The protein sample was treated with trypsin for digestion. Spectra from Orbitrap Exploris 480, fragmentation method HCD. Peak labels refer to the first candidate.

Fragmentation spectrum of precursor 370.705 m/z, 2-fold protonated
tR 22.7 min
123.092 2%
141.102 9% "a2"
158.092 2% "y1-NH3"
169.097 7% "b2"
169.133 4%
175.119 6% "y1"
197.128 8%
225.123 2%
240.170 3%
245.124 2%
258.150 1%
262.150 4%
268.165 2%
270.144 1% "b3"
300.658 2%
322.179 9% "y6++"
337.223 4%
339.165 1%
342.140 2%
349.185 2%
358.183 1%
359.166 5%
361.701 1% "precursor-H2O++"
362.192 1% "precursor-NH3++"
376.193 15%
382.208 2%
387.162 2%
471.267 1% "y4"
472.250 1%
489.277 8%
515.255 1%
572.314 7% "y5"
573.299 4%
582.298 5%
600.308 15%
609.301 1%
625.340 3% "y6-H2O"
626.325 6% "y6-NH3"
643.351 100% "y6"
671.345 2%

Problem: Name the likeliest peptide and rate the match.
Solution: PATQAPR
Est. probability: 0.90